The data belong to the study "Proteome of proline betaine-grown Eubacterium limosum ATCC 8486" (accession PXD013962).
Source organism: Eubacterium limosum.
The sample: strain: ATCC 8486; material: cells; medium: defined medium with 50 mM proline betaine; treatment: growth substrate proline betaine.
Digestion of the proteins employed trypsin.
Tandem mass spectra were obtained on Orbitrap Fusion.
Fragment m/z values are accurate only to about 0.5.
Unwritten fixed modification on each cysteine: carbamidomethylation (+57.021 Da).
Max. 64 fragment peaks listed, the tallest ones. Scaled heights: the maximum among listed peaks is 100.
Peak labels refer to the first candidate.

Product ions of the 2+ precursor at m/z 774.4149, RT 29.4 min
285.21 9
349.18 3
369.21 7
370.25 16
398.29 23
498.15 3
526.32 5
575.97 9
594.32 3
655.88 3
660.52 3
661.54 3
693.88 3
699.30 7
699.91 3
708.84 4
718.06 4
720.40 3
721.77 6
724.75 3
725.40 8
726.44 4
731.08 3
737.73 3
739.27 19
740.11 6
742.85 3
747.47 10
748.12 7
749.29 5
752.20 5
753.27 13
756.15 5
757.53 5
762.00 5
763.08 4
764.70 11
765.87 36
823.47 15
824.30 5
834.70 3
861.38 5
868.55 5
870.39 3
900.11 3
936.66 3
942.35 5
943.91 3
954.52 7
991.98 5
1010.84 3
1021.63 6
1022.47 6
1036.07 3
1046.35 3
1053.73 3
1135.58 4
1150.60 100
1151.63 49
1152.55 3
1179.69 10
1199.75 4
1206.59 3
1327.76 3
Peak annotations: 369.21 -> y3 +PPR, 726.44 -> y6 +EVE, 823.47 -> y7 +P, 954.52 -> y8 +M, 1053.73 -> y9 +V, 1150.60 -> y10 +P, 575.97 -> y10++, 285.21 -> b3 +VAN, 398.29 -> b4 +I, 594.32 -> b6 +PV, 725.40 -> b7 +M, 1179.69 -> b11, 370.25 -> a4, 765.87 -> prec-H2O++, 824.30 -> y7 13C, 1151.63 -> y10 13C
Assignment: VANIPVMPEVEPPR
P(correct): 99%
PTMs: none
Formula: C69H114N18O20S
Matched intensity: 57%
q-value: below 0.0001
Observed mass: 1546.815 Da